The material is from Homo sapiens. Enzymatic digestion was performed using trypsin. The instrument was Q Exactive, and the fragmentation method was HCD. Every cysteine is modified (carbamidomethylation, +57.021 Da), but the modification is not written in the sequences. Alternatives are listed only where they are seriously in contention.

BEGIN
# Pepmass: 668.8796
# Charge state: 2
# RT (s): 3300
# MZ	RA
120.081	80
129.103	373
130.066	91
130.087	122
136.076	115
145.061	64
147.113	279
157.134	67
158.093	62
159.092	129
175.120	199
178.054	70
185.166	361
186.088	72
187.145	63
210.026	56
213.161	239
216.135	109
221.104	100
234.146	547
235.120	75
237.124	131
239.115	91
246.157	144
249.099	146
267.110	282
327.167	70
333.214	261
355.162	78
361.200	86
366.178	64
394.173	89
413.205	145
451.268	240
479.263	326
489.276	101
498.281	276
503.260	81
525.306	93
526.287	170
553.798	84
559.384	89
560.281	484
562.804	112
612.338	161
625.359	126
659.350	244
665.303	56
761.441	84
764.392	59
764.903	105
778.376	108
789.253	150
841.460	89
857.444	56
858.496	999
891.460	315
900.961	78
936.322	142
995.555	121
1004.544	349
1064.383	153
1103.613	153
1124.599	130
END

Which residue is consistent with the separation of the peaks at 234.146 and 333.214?
That is a gap of 99.068, so it matches valine (V) (residue mass 99.068).

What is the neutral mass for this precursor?
That works out to 1335.745 Da: (m/z − 1.00728) × 2.

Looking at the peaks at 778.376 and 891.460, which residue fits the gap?
The step is 113.084; leucine or isoleucine (L/I) has residue mass 113.084 and matches it.

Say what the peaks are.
[(147.113, "y1"), (234.146, "y2"), (333.214, "y3"), (559.384, "y5"), (761.441, "y7"), (858.496, "y8"), (995.555, "y9"), (498.281, "y9++"), (1124.599, "y10"), (562.804, "y10++"), (612.338, "y11++"), (213.161, "b2"), (479.263, "b4"), (778.376, "b7"), (891.460, "b8"), (1004.544, "b9"), (1103.613, "b10"), (129.103, "y1-H2O"), (130.087, "y1-NH3"), (216.135, "y2-H2O"), (489.276, "y9-H2O++"), (553.798, "y10-H2O++"), (185.166, "a2"), (451.268, "a4"), (235.120, "internal HP"), (239.115, "internal EH-CO"), (249.099, "internal EH-H2O"), (267.110, "internal EH"), (366.178, "internal VEH"), (413.205, "internal PSDL"), (526.287, "internal PSDLI"), (625.359, "internal PSDLIV")]

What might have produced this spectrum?
1. IVEHPSDLIVSK: secure

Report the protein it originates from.
Roundabout homolog 1 (ROBO1, Q9Y6N7), residues 70 to 81.

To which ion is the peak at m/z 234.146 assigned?
The signal at m/z 234.146 corresponds to y2, namely the last 2 residues (SK), charge 1+.

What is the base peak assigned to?
The m/z 858.496 peak is y8, meaning the last 8 residues (PSDLIVSK), charge 1+.